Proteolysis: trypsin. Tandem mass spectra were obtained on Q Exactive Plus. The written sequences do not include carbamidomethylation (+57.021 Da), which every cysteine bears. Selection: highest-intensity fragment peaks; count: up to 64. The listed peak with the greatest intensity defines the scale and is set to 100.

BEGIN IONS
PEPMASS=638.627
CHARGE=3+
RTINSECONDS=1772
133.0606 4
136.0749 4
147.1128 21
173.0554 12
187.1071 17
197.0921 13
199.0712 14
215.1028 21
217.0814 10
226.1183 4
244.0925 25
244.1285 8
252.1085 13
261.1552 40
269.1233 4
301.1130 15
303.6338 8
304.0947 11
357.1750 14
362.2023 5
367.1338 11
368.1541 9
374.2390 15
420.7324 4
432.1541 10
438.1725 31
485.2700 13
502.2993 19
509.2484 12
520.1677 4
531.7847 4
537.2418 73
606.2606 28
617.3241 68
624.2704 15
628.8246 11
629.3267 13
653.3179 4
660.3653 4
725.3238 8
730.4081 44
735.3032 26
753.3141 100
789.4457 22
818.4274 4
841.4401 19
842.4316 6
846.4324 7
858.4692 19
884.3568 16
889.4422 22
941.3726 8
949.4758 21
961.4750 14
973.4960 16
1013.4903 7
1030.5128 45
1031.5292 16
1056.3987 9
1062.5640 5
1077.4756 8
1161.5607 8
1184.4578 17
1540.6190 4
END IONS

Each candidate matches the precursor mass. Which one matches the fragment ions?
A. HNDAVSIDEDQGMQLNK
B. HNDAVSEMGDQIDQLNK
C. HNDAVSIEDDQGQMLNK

B = HNDAVSEMGDQIDQLNK. The b and y ions that match come to 12 for A, 22 for B and 11 for C.

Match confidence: 99%
Interpreted peaks:
ion	m/z
b7	753.3141
b5	537.2418
y5	617.3241
y9	1030.5128
y6	730.4081
y2	261.1552
b4	438.1725
b6-H2O	606.2606
b7-H2O	735.3032
internal DQ	244.0925
y1	147.1128
y4	502.2993
y7-NH3	841.4401
y7	858.4692
b11	1184.4578
internal VS	187.1071
b8	884.3568
y8	973.4960
internal NDA	301.1130
y3	374.2390
b6	624.2704
internal DQI	357.1750
internal SE-H2O	199.0712
b2	252.1085
y4-NH3	485.2700
internal GD	173.0554
a5	509.2484
internal MGD	304.0947
b3	367.1338
internal MGDQ	432.1541
internal SE	217.0814
b7-H2O++	368.1541
b10	1056.3987
b9	941.3726
a7	725.3238
y2-NH3	244.1285
b6-H2O++	303.6338
y10	1161.5607
y9-NH3	1013.4903
y7-H2O++	420.7324
b5++	269.1233
b14	1540.6190